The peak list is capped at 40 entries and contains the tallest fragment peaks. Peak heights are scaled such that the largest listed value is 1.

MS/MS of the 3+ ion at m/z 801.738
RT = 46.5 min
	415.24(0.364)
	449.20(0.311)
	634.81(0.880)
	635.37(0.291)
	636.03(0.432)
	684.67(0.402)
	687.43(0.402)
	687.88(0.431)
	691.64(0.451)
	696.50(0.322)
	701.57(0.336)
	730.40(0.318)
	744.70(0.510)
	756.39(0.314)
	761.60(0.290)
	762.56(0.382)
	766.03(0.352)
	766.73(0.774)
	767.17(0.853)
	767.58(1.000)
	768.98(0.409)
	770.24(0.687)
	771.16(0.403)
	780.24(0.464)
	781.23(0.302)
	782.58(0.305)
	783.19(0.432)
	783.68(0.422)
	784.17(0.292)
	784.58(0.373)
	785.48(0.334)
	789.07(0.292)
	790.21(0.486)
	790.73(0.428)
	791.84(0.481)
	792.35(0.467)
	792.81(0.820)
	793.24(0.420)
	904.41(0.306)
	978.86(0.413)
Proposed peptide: KIGQVAVGGPGGNPFMGQQMSSQK
P(correct): 90%
PTMs: none | Calculated monoisotopic mass: 2402.1835 Da | Backbone bonds with an ion: 4 of 23 | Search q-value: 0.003 | Measured neutral mass: 2402.192 Da | Order not shown by the fragments: K1-A6, G8-M16, G17-M20, S21-K24
Peak identities:
b7: 696.50
b16++: 756.39
y4: 449.20
y18++: 904.41

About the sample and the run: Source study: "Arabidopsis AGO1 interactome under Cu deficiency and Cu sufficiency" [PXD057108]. In terms of species, the sample is from Arabidopsis thaliana. Sample details: strain: Col-0; material: seedlings; time: 12 days growth; extract: Strep-Tactin affinity purification of TST-AGO1 complexes. Proteolytic enzyme: trypsin. Fragmentation: CID; instrument: Orbitrap Fusion. Fragment tolerance: 0.5 m/z.